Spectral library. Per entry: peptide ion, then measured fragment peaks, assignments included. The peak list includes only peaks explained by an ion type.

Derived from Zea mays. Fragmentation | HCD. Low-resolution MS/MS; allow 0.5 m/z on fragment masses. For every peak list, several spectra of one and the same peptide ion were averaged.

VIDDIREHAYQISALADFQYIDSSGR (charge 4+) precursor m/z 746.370
136.0 25 Y immonium
175.2 5 y_1
185.2 9 a_2
213.3 3 b_2
232.2 2 y_2
319.2 4 y_3
389.3 2 y_4-NH3
406.3 32 y_4
407.3 7 y_4 isotope
503.4 3 y_5-H2O
504.4 3 y_5-NH3
521.4 41 y_5
522.3 11 y_5 isotope
607.1 10 b_10 2+
634.5 41 y_6
635.4 12 y_6 isotope
671.1 39 b_11 2+
712.6 3 b_6
727.7 23 b_12 2+
762.2 32 b_13-H2O 2+
771.2 18 b_13 2+
797.6 100 y_7
798.5 33 y_7 isotope
806.8 32 b_14 2+
841.6 3 b_7
862.9 15 b_15 2+
898.8 13 b_16 2+
908.6 9 y_8-NH3
909.5 5 y_8-NH3 isotope
925.5 10 y_8
926.6 5 y_8 isotope
956.3 54 b_17 2+
978.6 6 b_8
979.6 3 b_8 isotope
1029.8 6 b_18 2+
1049.6 8 b_9
1050.7 4 b_9 isotope
1072.6 3 y_9
1093.9 10 b_19 2+
1187.6 2 y_10
1212.7 7 b_10
1213.7 5 b_10 isotope
1340.8 4 b_11
1341.8 3 b_11 isotope
1453.8 3 b_12
1454.8 3 b_12 isotope
Chance of being right: 99%

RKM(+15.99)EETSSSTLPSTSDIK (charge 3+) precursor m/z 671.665
147.2 8 y_1
260.2 12 y_2
374.3 16 y_7 2+
559.4 20 y_11-H2O 2+
563.4 9 y_5
568.5 14 y_11 2+ or b_10-H2O 2+
650.5 11 y_6
747.5 100 y_7
748.5 31 y_7 isotope
860.5 13 y_8
861.6 4 y_8 isotope
878.6 4 b_7
961.6 9 y_9
962.6 4 y_9 isotope
965.5 4 b_8
1048.6 6 y_10
1153.6 5 b_10
1266.7 6 b_11
Chance of being right: 99%

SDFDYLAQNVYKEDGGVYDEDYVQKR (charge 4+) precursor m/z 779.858
120.2 100 F immonium
136.1 74 Y immonium
157.0 32 y_1-H2O
175.1 43 y_1
203.1 33 b_2
413.2 11 y_3-H2O
431.2 20 y_3
465.1 17 b_4
530.3 16 y_4
608.5 28 y_9 2+
693.4 30 y_5
694.4 13 y_5 isotope
792.9 47 y_20 3+
808.4 21 y_6
809.4 9 y_6 isotope
830.8 49 y_21 3+
901.1 18 y_15 2+
923.4 31 y_23 3+ or b_8-NH3
937.5 23 y_7
938.4 12 y_7 isotope
982.7 29 y_16 2+
1052.4 33 y_8
1053.4 19 y_8 isotope
1089.2 28 y_18 2+
1153.3 14 y_19 2+
1188.8 26 y_20 2+
1215.5 31 y_9
1216.5 22 y_9 isotope
Chance of being right: 99%

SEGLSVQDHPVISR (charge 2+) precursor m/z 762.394
175.2 43 y_1
217.2 40 b_2
262.1 30 y_2
274.2 61 b_3
369.2 16 b_4-H2O
375.2 23 y_3
387.2 21 b_4
446.4 17 a_5
474.3 31 b_5
569.5 71 y_10 2+
571.5 95 y_5
572.4 20 y_5 isotope
654.6 55 y_12 2+
708.5 100 y_6
709.6 31 y_6 isotope
753.5 40 precursor-H2O 2+
823.5 32 y_7
951.6 66 y_8
952.6 27 y_8 isotope
1050.7 33 y_9
1137.7 74 y_10
1138.7 23 y_10 isotope
Chance of being right: 99%